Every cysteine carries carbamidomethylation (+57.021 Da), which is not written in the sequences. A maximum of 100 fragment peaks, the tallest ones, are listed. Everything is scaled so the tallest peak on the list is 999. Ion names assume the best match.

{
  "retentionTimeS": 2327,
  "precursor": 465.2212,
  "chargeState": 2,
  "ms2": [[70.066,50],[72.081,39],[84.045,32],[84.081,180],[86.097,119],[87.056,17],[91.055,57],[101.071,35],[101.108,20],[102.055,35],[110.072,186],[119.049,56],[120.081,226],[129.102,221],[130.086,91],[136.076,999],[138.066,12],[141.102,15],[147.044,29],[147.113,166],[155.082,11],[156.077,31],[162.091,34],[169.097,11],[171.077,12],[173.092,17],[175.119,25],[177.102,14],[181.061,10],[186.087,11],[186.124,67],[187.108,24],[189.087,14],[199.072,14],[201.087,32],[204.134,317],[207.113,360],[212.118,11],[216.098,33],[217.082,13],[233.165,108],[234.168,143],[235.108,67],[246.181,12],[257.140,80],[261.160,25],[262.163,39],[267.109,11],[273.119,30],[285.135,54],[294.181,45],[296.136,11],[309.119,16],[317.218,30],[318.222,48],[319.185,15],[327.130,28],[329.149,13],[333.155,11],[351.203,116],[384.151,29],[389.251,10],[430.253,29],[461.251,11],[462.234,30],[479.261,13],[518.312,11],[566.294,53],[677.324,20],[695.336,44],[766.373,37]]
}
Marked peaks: 84.05 (E-H2O immonium), 84.08 (K-NH3 immonium), 101.07 (Q immonium), 101.11 (K immonium), 102.06 (E immonium), 120.08 (F immonium), 129.10 (y1-H2O), 130.09 (y1-NH3), 136.08 (Y immonium), 147.11 (y1), 173.09 (int(AE-CO)), 186.09 (int(QG)), 189.09 (int(ES-CO)), 199.07 (int(ES-H2O)), 201.09 (int(AE)), 207.11 (a2), 216.10 (int(SQ)), 217.08 (int(ES)), 235.11 (b2), 273.12 (int(SQG)), 294.18 (y2), 333.16 (int(QGF)), 351.20 (y3), 461.25 (y4-H2O), 462.23 (y4-NH3), 479.26 (y4), 566.29 (y5), 677.32 (y6-H2O), 695.34 (y6), 766.37 (y7)
Match: YAESQGFK
Conf.: 99%
Mods: none
Theoretical neutral mass: 928.4290 Da
Mass error: -1.3 ppm
Share of listed intensity explained: 62%
Cleavages seen: 7 of 7
Protein: Peptide chain release factor 1 (prfA, P66018)
Protein positions: 137-144
Neutral mass: 928.428 Da
Order not fixed by the main ion series: none

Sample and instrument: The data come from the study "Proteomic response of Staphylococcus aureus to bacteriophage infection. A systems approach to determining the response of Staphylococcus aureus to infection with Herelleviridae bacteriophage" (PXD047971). Source species: Staphylococcus aureus. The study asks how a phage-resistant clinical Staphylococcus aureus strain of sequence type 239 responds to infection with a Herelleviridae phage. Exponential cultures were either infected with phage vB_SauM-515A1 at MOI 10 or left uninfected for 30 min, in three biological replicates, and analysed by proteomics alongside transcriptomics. Conditions of this sample: strain: SA191REV (sequence type 239); material: cells; medium: LB. Cleaved with trypsin. What were the spectra measured on? Q Exactive HF.